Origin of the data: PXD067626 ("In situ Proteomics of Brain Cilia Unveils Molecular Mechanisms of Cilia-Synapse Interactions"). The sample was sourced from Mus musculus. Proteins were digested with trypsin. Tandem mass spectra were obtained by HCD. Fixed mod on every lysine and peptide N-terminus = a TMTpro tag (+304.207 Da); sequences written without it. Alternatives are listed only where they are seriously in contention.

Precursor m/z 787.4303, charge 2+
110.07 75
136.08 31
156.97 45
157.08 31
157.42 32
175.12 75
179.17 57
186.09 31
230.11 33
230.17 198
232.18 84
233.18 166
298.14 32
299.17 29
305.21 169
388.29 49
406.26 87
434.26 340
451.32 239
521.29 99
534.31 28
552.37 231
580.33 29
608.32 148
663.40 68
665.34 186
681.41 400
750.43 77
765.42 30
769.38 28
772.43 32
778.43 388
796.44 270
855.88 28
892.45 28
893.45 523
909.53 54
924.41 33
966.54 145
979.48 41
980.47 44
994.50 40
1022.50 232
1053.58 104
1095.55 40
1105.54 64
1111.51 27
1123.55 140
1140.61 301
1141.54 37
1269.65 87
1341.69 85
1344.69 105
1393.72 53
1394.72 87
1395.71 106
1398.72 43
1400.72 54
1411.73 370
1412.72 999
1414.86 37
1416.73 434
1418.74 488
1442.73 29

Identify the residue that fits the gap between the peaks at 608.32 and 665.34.
Measured gap 57.02 versus residue mass 57.02: a match to glycine (G).

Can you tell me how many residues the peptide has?
Residues: 9.

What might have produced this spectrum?
ESSGIDETK
Certainty: almost certain, 99%
Alternative assignments: -

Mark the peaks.
451.32 = y_1 +K; 552.37 = y_2 +T; 681.41 = y_3 +E; 796.44 = y_4 +D; 909.53 = y_5 +I; 966.54 = y_6 +G; 1053.58 = y_7 +S; 1140.61 = y_8 +S; 434.26 = b_1 +E; 521.29 = b_2 +S; 608.32 = b_3 +S; 665.34 = b_4 +G; 778.43 = b_5 +I; 893.45 = b_6 +D; 1022.50 = b_7 +E; 1123.55 = b_8 +T; 663.40 = y_3-H2O; 1105.54 = b_8-H2O; 406.26 = a_1; 580.33 = a_3; 750.43 = a_5; 994.50 = a_7; 1095.55 = a_8; 305.21 = tag ion